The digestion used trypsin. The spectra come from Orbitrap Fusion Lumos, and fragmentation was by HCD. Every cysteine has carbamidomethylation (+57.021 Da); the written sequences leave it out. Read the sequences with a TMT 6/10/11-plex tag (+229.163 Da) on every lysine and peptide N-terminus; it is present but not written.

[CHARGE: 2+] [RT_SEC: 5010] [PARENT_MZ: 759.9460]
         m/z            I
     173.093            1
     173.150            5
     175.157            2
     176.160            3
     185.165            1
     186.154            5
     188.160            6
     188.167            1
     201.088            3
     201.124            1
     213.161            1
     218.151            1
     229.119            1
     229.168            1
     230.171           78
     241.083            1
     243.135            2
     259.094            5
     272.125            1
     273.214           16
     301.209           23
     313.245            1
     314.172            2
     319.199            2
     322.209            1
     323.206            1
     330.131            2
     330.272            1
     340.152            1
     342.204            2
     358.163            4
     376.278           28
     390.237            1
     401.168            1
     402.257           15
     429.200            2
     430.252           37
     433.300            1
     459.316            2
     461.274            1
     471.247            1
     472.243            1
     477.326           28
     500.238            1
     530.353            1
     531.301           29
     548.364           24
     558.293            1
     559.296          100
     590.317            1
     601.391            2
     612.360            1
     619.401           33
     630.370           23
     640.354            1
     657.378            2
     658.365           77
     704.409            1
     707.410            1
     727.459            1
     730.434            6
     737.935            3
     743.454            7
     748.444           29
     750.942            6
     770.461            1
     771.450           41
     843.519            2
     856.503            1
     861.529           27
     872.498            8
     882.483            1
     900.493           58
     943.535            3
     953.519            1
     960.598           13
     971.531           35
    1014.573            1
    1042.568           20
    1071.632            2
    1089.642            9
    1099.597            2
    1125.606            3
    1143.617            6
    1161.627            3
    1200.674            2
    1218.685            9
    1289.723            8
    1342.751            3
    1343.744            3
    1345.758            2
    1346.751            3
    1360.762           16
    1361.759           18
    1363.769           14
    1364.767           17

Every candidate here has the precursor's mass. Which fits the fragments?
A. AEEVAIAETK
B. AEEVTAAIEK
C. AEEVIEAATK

The peptide is AEEVIEAATK (C). Matched b and y ions per candidate: 12 for A, 11 for B and 18 for C.

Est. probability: 0.99
Identified fragments:
173.093: int. AT
185.165: int. VI-28
201.088: int. EA
201.124: int. EV-28
213.161: int. VI
229.119: int. EV
230.171: whole tag
241.083: int. EE-18
243.135: int. IE
259.094: int. EE
272.125: int. EAA
273.214: a1
301.209: b1
314.172: int. IEA
340.152: int. EEV-18
342.204: int. EVI
358.163: int. EEV
376.278: y1
402.257: a2
430.252: b2
459.316: y2-18
471.247: int. EEVI
477.326: y2
530.353: y3-18
531.301: a3
548.364: y3
559.296: b3
601.391: y4-18
619.401: y4
630.370: a4
640.354: b4-18
658.365: b4
730.434: y5-18
743.454: a5
748.444: y5
750.942: parent-18(2+)
771.450: b5
843.519: y6-18
861.529: y6
872.498: a6
882.483: b6-18
900.493: b6
943.535: a7
953.519: b7-18
960.598: y7
971.531: b7
1014.573: a8
1042.568: b8
1071.632: y8-18
1089.642: y8
1125.606: b9-18
1143.617: b9
1200.674: y9-18
1218.685: y9